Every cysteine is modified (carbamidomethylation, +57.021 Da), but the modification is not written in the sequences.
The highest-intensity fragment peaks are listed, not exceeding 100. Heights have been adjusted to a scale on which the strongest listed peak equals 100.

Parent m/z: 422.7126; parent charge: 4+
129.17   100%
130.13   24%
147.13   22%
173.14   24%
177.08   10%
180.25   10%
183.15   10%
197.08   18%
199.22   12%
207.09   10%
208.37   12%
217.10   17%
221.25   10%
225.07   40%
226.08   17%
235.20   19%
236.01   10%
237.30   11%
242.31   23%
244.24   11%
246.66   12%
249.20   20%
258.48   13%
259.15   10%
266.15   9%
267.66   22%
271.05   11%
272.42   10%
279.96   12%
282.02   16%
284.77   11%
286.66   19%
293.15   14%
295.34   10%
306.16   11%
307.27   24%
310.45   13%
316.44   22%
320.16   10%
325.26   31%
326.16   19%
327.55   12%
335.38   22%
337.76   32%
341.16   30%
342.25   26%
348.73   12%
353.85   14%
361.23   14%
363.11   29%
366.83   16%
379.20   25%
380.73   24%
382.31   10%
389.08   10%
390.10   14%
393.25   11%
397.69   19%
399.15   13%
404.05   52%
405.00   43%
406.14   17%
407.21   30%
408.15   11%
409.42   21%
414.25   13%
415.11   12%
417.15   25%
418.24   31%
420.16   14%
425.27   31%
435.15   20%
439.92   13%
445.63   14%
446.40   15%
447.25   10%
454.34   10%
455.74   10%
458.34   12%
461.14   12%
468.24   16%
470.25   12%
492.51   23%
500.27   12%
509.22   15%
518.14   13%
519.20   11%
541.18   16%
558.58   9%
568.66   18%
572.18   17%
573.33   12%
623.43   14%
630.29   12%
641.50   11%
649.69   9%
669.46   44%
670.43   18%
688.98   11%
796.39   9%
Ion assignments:
147.13 y1
307.27 y2
435.15 y3
572.18 y4
669.46 y5
225.07 b2
425.27 b4
325.26 b6(2+)
446.40 b8(2+)
129.17 y1-18
670.43 y5 isotope
Ranking: {"HSISHSELKPHQCK": "99%"}
PTMs: only the fixed ones; Calculated mass: 1686.8260 Da; Precursor error: -2.8 ppm; Cleavages seen: 9 of 13; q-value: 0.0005; Protein's organism: Homo sapiens; Neutral mass: 1686.821 Da; Order not fixed by the main ion series: H1-S2, I3-S4, H5-S6, E7-L8

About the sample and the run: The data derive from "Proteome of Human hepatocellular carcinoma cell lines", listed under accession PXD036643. Derived from Homo sapiens. Recorded for this sample: run type: fraction series; strain: HCCLM3; material: cultured cells; health: hepatocellular carcinoma; medium: DMEM with 10% fetal bovine serum; extract: whole-cell lysate tryptic peptides, high-pH reversed-phase fractionated; fraction: 3. Protease for the digest: trypsin. Fragmentation: HCD; instrument: Q Exactive HF. Fragments were measured at unit resolution, so match them within 0.5 m/z.